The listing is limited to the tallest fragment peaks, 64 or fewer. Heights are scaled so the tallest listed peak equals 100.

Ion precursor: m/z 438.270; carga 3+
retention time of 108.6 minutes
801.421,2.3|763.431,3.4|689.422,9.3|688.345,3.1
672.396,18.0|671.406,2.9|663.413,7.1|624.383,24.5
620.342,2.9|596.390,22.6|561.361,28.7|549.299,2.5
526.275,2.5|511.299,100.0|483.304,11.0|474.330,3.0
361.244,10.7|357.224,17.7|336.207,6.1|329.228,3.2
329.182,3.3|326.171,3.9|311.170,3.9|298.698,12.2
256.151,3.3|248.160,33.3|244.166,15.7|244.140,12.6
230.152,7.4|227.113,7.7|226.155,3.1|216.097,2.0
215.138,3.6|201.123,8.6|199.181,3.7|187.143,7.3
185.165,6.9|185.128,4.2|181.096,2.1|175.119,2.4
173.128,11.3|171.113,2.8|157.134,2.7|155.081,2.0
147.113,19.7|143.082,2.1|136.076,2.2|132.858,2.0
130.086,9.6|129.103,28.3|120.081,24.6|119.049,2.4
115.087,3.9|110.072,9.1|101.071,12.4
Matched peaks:
101.07: imm Q
129.10: y1-H2O
130.09: y1-NH3
147.11: y1
155.08: int. PG
171.11: int. GL
173.13: int. SL-CO
187.14: int. IT-CO
201.12: int. SL
215.14: int. IT
216.10: int. QS
227.11: b2-NH3
230.15: y2-H2O
244.14: b2
248.16: y2
256.15: b5++
311.17: int. LQS-H2O
329.18: int. LQS
329.23: a3
336.21: y6-H2O++
357.22: b3
361.24: y3
474.33: y4
483.30: a5
511.30: b5
561.36: y5
596.39: a6
624.38: b6
671.41: y6-H2O
672.40: y6-NH3
689.42: y6
Ranking:
* SRIPGLQSLITK 0.99
Calculated monoisotopic mass: 1311.7874 Da; Intensity explained: 78%; Cleavages seen: 9 of 11; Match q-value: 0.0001; Precursor neutral mass: 1311.788 Da

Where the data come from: Digest: trypsin. Measurements were performed with Q Exactive as the instrument.